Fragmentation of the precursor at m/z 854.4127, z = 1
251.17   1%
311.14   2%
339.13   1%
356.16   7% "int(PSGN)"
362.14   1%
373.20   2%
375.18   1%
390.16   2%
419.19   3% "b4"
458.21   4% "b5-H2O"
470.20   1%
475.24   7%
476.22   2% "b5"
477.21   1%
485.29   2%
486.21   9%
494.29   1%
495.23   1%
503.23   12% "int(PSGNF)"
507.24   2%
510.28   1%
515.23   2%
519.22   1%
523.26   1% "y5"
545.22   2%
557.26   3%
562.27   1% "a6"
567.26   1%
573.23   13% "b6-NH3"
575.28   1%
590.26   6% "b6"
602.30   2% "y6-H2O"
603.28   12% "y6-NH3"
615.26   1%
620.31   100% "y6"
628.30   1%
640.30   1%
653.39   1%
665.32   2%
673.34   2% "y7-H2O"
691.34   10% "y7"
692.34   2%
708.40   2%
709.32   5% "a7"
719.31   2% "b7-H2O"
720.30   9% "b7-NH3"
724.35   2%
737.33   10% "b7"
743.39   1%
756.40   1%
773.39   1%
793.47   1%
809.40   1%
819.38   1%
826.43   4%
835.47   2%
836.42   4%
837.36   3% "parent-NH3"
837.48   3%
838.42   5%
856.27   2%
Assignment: YAPSGNFV
ID confidence: 99%
Molecular formula: C40H55N9O12
Share of listed intensity explained: 70%
Backbone bonds with an ion: 7 of 7
Precursor neutral mass: 853.405 Da

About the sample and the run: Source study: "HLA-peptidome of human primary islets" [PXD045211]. The sample is from Homo sapiens. The study asks how interferon-alpha changes the HLA class I peptide repertoire presented by pancreatic beta cells, relevant to type 1 diabetes. This dataset holds the validation arm: HLA-I-bound peptides eluted from untreated primary human islet preparations from two non-diabetic donors, each injected twice. Sample details: material: pancreatic islets; clinical group: non-diabetic donor; treatment: none (untreated); extract: HLA class I-bound peptides (W6/32 immunoprecipitation). The workflow contained no protease digestion step. The experiment used timsTOF SCP as its mass spectrometer.